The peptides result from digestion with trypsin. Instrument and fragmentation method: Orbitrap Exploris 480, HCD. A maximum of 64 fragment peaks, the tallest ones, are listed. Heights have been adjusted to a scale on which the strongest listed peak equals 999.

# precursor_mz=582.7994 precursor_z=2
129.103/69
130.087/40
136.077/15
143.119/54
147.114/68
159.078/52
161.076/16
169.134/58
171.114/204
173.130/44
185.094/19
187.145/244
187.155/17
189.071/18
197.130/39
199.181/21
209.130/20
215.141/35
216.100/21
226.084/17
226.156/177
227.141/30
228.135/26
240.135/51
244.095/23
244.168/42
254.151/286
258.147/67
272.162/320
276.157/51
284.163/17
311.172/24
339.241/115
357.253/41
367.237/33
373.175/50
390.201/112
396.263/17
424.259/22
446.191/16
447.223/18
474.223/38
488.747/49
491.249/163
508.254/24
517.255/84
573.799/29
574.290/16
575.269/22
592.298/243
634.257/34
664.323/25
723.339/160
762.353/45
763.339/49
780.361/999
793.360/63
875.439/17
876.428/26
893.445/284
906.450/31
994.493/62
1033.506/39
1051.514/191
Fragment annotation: 147.11 is y1 +K | 276.16 is y2 +E | 390.20 is y3 +N | 491.25 is y4 +T | 592.30 is y5 +T | 723.34 is y6 +M | 780.36 is y7 +G | 893.45 is y8 +L | 447.22 is y8++ | 994.49 is y9 +T | 1051.51 is y10 +G | 171.11 is b2 +LG | 272.16 is b3 +T | 129.10 is y1-H2O | 130.09 is y1-NH3 | 258.15 is y2-H2O | 373.18 is y3-NH3 | 474.22 is y4-NH3 | 575.27 is y5-NH3 | 762.35 is y7-H2O | 763.34 is y7-NH3 | 875.44 is y8-H2O | 488.75 is y9-H2O++ | 1033.51 is y10-H2O | 517.26 is y10-H2O++ | 254.15 is b3-H2O | 367.24 is b4-H2O | 424.26 is b5-H2O | 143.12 is a2 | 244.17 is a3 | 573.80 is parent-H2O++ | 574.29 is parent-NH3++ | 159.08 is GT internal | 161.08 is GM-CO internal | 187.15 is TL-CO internal | 189.07 is GM internal | 197.13 is TL-H2O internal | 215.14 is TL internal | 216.10 is TN internal | 226.08 is NE-H2O internal | 244.10 is NE internal | 446.19 is TTNE internal
Top candidate: LGTLGMTTNEK (confident)
Mods: none
Molecular formula: C48H85N13O18S
Monoisotopic mass: 1163.5856 Da
Precursor mass error: -1.2 ppm
Intensity explained: 83%
Bond coverage: 10 of 10
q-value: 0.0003
Precursor neutral mass: 1163.584 Da